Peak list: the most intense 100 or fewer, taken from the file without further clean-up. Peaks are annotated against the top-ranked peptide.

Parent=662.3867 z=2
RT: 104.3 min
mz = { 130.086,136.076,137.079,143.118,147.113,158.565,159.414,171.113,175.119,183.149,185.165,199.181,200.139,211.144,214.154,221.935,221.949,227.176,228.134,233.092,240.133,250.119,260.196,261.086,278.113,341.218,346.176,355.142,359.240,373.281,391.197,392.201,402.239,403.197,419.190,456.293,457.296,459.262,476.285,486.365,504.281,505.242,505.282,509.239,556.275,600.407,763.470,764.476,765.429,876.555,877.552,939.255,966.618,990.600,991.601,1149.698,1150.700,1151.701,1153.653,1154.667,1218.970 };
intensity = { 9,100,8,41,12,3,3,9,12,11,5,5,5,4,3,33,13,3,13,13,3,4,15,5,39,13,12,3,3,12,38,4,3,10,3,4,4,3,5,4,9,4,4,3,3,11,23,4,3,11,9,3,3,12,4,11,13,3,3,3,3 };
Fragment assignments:
imm(Y): 136.08
a2: 143.12
int YN: 278.11
int IYN: 391.20
y6: 763.47
y2: 260.20
int NLI: 341.22
int NI: 228.13
y8: 990.60
y1: 147.11
y3: 373.28
y5: 600.41
y7: 876.56
y1-NH3: 130.09
b2: 171.11
int IYNI: 504.28
y7 isotope: 877.55
imm(Y) isotope: 137.08
int LI-CO: 199.18
int NI-CO: 200.14
int NIYN: 505.24
int IYNI isotope: 505.28
y4: 486.37
y6 isotope: 764.48
int YN-CO: 250.12
y8 isotope: 991.60
int IYN isotope: 392.20
int LI: 227.18
y9 isotope: 1154.67
y9: 1153.65
Candidates: {"GIYNIYNLIIK": "99%"}
Bonds covered: 9 of 10 | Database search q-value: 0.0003 | Measured neutral mass: 1322.759 Da

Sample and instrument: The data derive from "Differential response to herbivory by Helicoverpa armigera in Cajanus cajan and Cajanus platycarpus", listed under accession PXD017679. Derived from Cajanus cajan. Sample conditions: material: leaf. The protease used was trypsin. Instrument | Q Exactive HF.